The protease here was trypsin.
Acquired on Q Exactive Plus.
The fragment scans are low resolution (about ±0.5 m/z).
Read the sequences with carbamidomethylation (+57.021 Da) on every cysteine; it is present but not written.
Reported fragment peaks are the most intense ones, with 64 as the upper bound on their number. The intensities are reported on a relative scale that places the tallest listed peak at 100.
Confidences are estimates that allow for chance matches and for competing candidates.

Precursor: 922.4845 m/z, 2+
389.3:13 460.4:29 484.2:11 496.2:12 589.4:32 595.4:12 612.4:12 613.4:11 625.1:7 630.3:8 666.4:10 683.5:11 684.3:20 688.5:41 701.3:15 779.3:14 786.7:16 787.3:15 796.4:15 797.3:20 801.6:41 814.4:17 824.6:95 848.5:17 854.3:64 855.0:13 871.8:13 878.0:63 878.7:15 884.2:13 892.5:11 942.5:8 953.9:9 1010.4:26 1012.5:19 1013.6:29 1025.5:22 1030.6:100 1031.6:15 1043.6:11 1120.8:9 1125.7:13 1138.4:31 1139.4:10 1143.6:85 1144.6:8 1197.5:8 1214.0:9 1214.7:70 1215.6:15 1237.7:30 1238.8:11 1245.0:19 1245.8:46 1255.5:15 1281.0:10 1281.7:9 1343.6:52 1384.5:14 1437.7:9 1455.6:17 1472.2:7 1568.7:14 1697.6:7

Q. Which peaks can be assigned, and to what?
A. y3+ at 389.3; y4+ at 460.4; y5+ at 589.4; y6+ at 688.5; y7+ at 801.6; y9+ at 1030.6; y10+ at 1143.6; y11+ at 1214.7; y12+ at 1343.6; b6+ at 630.3; b7+ at 701.3; b8+ at 814.4; b9+ at 942.5; b10+ at 1043.6; b12+ at 1255.5; b15+ at 1568.7; b16+ at 1697.6; y9-H2O+ at 1012.5; y9-NH3+ at 1013.6; y10-H2O+ at 1125.7; b5-NH3+ at 484.2; b6-H2O+ at 612.4; b7-H2O+ at 683.5; b7-NH3+ at 684.3; b8-H2O+ at 796.4; b8-NH3+ at 797.3; b10-H2O+ at 1025.5; b12-H2O+ at 1237.7; b14-H2O+ at 1437.7; y9+ M+1 at 1031.6; y10+ M+1 at 1144.6; y11+ M+1 at 1215.6; b12-H2O+ M+1 at 1238.8

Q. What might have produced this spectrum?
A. LGSNEEALQTIVEAIEK
Confidence: 0.99
Close rivals: none found

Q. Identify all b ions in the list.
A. b6, b7, b8, b9, b10, b12, b15 and b16.